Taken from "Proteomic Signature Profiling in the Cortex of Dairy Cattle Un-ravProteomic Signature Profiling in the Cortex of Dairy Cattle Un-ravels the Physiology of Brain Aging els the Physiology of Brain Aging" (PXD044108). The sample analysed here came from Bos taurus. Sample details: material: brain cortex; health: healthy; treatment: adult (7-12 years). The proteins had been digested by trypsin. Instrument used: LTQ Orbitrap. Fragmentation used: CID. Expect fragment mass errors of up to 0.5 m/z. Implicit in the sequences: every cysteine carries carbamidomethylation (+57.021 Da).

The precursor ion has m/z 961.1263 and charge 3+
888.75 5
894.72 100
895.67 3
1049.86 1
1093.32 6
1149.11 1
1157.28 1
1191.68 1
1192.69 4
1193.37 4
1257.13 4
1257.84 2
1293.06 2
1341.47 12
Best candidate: AEPAEAQSEEEEIEAQGEYDKLLFR
Match confidence: 90%
Also possible: none in contention
PTMs: none
Mass error: +9.3 ppm
Intensity explained: 86%
Bond coverage: 4 of 24
Protein: Microtubule-associated protein (MAP2, F1MEW3)
Location: 1402-1426
Measured neutral mass: 2880.357 Da
Stretches of unproven order: A1-E2, P3-A4, A6-Q7, S8-R25
Fragment annotation:
1093.32 → y18^2
1192.69 → y20^2
1257.13 → y21^2
1341.47 → y23^2
894.72 → y23^3